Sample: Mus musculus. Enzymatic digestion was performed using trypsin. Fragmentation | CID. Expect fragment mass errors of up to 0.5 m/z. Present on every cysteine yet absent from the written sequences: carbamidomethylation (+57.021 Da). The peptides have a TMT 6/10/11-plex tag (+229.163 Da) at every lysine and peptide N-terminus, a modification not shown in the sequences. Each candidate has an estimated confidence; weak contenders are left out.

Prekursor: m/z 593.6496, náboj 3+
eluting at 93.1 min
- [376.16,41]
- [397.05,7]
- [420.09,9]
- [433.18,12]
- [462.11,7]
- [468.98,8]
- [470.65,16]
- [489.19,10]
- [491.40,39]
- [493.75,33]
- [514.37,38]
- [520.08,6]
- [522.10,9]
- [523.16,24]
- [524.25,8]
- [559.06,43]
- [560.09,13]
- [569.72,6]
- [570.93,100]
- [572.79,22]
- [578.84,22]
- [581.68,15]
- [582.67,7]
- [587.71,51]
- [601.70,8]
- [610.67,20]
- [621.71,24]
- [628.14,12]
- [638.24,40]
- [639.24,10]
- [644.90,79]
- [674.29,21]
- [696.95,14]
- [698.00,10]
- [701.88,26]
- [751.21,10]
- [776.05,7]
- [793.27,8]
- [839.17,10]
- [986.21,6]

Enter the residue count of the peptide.
12 residues.

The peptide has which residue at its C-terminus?
It is lysine (K).

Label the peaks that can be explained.
376.16 = y1 +K; 491.40 = y2 +D; 793.27 = y5 +GNM; 470.65 = y6^2 +F; 520.08 = y7^2 +V; 489.19 = b2 +MQ; 420.09 = b6^2; 493.75 = b7^2 +F; 644.90 = b10^2 +GNM; 587.71 = p-H2O^3

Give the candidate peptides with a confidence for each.
MQPGPVFGNMDK 99%

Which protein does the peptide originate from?
VIP36-like protein (Lman2l, P59481), residues 138 to 149.

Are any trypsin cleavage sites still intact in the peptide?
It has none.